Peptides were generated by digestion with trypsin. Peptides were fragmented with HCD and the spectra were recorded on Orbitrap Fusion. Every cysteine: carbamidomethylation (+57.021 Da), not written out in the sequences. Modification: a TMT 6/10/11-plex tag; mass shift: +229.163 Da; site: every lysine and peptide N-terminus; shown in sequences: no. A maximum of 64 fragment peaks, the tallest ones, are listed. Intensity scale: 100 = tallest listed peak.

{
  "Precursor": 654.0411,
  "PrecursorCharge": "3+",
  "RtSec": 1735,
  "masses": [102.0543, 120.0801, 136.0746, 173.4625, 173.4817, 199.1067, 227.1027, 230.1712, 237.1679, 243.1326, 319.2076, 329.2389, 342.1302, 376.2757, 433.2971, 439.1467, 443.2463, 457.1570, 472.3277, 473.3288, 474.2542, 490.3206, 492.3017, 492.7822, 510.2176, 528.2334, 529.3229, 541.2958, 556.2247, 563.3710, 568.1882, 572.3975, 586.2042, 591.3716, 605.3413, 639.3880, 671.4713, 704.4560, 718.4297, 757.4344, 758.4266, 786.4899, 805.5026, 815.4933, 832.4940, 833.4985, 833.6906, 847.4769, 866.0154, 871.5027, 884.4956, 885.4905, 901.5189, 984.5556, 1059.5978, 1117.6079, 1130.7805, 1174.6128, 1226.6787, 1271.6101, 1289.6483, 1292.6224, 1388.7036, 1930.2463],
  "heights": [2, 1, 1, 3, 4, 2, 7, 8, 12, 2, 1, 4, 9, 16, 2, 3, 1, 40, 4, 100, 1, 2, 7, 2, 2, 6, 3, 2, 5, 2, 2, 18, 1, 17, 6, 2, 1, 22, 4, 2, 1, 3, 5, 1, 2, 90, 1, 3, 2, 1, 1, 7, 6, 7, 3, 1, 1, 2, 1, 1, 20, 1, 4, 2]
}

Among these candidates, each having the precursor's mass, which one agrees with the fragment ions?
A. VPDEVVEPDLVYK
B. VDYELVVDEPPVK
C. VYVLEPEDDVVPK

C; VYVLEPEDDVVPK.

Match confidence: firm, 99%
Ion assignments: {"Imm-E": 102.05, "Imm-Y": 136.07, "int EP-CO": 199.11, "int EP": 227.10, "intact tag": 230.17, "y2++": 237.17, "int LE": 243.13, "b1": 329.24, "int PED": 342.13, "y1": 376.28, "int PEDD": 457.16, "y2": 473.33, "b2": 492.30, "int PEDDV": 556.22, "a3": 563.37, "y3": 572.40, "b3": 591.37, "y4": 671.47, "b4": 704.46, "y5": 786.49, "a5": 805.50, "b5-H2O": 815.49, "b5": 833.50, "y6-NH3": 884.50, "y6": 901.52, "b7": 1059.60, "b8": 1174.61, "b9": 1289.65, "b10": 1388.70}